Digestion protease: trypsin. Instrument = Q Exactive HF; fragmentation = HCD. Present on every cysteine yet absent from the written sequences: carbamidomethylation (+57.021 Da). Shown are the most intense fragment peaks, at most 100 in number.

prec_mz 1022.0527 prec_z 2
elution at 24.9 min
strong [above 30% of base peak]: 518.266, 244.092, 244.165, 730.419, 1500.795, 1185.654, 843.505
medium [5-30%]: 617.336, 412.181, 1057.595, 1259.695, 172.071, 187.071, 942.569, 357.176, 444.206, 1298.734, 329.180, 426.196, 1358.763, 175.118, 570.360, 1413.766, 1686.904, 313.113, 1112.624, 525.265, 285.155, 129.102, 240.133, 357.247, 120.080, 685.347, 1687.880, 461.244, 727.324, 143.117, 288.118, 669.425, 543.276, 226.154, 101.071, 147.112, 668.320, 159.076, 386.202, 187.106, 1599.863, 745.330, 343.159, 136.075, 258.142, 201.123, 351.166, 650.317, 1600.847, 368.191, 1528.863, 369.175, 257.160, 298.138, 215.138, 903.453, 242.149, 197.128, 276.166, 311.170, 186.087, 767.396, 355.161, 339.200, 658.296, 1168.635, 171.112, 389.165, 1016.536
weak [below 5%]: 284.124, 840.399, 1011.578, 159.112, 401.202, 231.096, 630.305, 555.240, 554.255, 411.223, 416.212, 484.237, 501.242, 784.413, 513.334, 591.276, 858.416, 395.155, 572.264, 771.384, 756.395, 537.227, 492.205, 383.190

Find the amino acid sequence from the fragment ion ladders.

The precursor ion at m/z 1022.0527 carries charge 2+, so its neutral mass is 2042.091 Da.

The y ions, taken from the C-terminus, build up from water plus a proton (19.018):
y1 147.112: +128.094 = K
y2 244.165: +97.053 = P
y3 357.247: +113.082 = L/I
y(n) 513.334: +156.087 = tentatively R, or G + V, order unknown
y(n) 570.360: +57.026 = G
y(n) 669.425: +99.065 = V
y(n) 1011.578: +342.153 = unidentified residues
y(n) 1112.624: +101.046 = T
y(n) 1259.695: +147.071 = F
y(n) 1358.763: +99.068 = V
y(n) 1528.863: +170.100 = tentatively A + V, or G + L/I, order unknown
Whole peptide (MH+) minus the last y ion: 514.24 = unidentified residues

b series, N-terminal residue first, counted from a proton (1.007):
b2 172.071: +171.064 = tentatively G + N, order unknown
b3 285.155: +113.084 = L/I
b4 386.202: +101.047 = T
b(n) 572.264: +186.062 = tentatively W, or A + D, or E + G, order unknown
b(n) 685.347: +113.083 = L/I
b(n) 784.413: +99.066 = V

Given the precursor mass, the b ion at 386.202 and the y ion at 1528.863 break bonds that are 129.04 apart: E
Given the precursor mass, the b ion at 572.264 and the y ion at 1528.863 break bonds that are 57.02 apart: G

From these steps alone: <gap 171.064>LTEGLVFT<gap 342.153>VG<gap 156.087>LPK. Each L may be isoleucine.

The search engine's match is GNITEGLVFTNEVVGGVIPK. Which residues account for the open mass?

171.064 = GN (calculated 171.064)
342.153 = NEV (calculated 342.154)
156.087 = GV (calculated 156.090)
The whole peptide comes to 2042.105 Da, against 2042.091 measured.

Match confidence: very strong, 99%
Assignments:
| m/z | ion |
|---|---|
| 120.08 | imm. F |
| 129.10 | y1-H2O |
| 147.11 | y1 |
| 172.07 | b2 |
| 226.15 | y2-H2O |
| 244.17 | y2 |
| 257.16 | a3 |
| 285.16 | b3 |
| 288.12 | internal TEG |
| 311.17 | internal NIT-H2O |
| 329.18 | internal NIT |
| 343.16 | internal NEV |
| 357.25 | y3 |
| 368.19 | b4-H2O |
| 369.18 | b4-NH3 |
| 386.20 | b4 |
| 401.20 | internal ITEG |
| 444.21 | internal TNEV |
| 492.21 | internal FTNE |
| 513.33 | y5 |
| 554.26 | b6-H2O |
| 555.24 | b6-NH3 |
| 570.36 | y6 |
| 572.26 | b6 |
| 668.32 | b7-NH3 |
| 669.43 | y7 |
| 685.35 | b7 |
| 767.40 | b8-NH3 |
| 784.41 | b8 |
| 1011.58 | y10 |
| 1112.62 | y11 |
| 1259.70 | y12 |
| 1358.76 | y13 |
| 1528.86 | y15 |